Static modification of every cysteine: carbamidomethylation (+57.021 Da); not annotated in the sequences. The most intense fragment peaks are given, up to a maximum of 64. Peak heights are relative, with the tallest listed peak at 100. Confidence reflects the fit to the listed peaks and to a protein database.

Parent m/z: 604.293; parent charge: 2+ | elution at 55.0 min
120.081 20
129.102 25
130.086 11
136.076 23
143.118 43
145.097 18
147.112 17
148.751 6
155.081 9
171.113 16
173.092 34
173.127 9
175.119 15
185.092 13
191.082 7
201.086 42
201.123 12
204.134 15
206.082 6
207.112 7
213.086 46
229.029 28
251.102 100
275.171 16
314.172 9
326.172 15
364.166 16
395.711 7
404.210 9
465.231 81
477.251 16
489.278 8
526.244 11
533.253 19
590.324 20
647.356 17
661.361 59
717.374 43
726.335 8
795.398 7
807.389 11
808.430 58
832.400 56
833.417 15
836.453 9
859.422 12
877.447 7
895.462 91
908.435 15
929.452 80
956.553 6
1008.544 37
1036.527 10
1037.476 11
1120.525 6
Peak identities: 147.112 -> y1 +K, 204.134 -> y2 +G, 364.166 -> y3 +C, 477.251 -> y4 +L, 647.356 -> y6 +GI, 807.389 -> y7 +C, 908.435 -> y8 +T, 1037.476 -> y9 +E, 171.113 -> b2 +GI, 129.102 -> y1-H2O, 130.086 -> y1-NH3, 143.118 -> a2
Plausible peptides:
* GIETCGILCGK	secure, 99%
PTMs: only the fixed ones
Matched intensity: 16%
Backbone bonds with an ion: 8 of 10
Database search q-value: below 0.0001
Protein: AMSH-like protease (STAMBPL1, Q96FJ0)
Residues: 290-300
Organism: Homo sapiens
Order not fixed by the main ion series: G1-I2, G6-I7

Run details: Biological source: Homo sapiens. Experimental condition: material: frontal cortex; clinical group: Alzheimer's disease. Protease used: trypsin. The peptide ions were fragmented by HCD; the mass spectrometer was Orbitrap Eclipse.